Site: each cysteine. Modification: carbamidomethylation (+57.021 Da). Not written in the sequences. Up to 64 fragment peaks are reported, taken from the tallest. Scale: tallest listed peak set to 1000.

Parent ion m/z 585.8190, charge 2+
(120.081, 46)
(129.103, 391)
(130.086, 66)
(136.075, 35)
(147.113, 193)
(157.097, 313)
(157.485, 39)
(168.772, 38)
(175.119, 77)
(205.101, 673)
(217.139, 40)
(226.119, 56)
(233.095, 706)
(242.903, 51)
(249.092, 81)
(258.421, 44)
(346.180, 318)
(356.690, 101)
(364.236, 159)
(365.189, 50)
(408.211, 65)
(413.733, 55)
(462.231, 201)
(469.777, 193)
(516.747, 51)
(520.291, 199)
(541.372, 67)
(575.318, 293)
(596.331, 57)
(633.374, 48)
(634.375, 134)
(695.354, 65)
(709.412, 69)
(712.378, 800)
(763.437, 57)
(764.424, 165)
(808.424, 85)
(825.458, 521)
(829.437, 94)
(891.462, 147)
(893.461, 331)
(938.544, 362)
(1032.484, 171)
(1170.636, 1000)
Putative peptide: TMLLHLNSNK
Match probability: 99%
Modifications: none | Elemental formula: C50H87N15O15S | Calculated monoisotopic mass: 1169.6227 Da | Error: +0.7 ppm | Share of listed intensity explained: 76% | Cleavages seen: 6 of 9 | From protein: GDNF-inducible zinc finger protein 1-like (LOC113495557, A0A7E5VP96) | Position in protein: 43-52
Interpreted peaks: [(129.103, "y1-H2O"), (130.086, "y1-NH3"), (147.113, "y1"), (205.101, "a2"), (233.095, "b2"), (346.180, "b3"), (356.690, "y6++"), (364.236, "internal LLH"), (462.231, "y4"), (469.777, "y8++"), (575.318, "y5"), (596.331, "b5"), (695.354, "y6-NH3"), (709.412, "b6"), (712.378, "y6"), (808.424, "y7-NH3"), (825.458, "y7"), (893.461, "b8-NH3"), (938.544, "y8"), (1170.636, "p")]

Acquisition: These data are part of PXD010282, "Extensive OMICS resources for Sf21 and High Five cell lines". Species listed for the study: Spodoptera frugiperda and Trichoplusia ni. Sample details: strain: High Five; material: cells; extract: tryptic peptides, high pH reversed-phase prefractionated; method: MaxQuant Andromeda peak list, HCD FTMS. Proteins were subjected to digestion with trypsin. The peak lists were processed by MaxQuant, which moves fragments of known charge to their 1+ m/z.